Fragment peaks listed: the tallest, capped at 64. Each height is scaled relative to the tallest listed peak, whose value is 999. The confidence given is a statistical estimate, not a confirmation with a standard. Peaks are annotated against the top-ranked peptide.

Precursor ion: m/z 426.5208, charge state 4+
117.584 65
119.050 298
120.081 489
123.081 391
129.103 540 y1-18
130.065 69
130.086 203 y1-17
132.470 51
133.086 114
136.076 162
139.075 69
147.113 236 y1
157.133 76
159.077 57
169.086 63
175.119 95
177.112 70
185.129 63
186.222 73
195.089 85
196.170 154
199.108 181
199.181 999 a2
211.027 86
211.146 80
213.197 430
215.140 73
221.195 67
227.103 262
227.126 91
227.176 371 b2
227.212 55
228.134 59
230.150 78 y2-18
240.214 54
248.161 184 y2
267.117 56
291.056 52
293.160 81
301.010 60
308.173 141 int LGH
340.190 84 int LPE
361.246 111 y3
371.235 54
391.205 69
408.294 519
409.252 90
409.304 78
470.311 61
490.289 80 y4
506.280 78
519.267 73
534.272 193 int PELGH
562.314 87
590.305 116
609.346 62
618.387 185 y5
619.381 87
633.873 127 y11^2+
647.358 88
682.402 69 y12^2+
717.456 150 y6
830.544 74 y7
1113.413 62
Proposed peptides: {"LILPELGHLVKELTK": 0.90}
Mods: none | Calculated monoisotopic mass: 1702.0393 Da | Precursor error: +8.7 ppm | Intensity explained: 40% | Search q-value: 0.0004 | Protein: Molybdenum cofactor biosynthesis protein B (moaB, A0A0K2GB33) | Location: 156-170 | Taxon: Nitrospira moscoviensis | Stretches of unproven order: E5-H8

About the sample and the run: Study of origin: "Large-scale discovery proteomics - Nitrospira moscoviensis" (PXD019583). The material is from Nitrospira moscoviensis. Recorded for this sample: strain: M-1; genome: NZ_CP011801.1; material: cells; medium: NOB mineral salts medium with nitrite; setting: membrane bioreactor, steady state; extract: membrane protein fraction (DDM solubilised). The protein sample was treated with trypsin for digestion. Mass spectrometer: Q Exactive.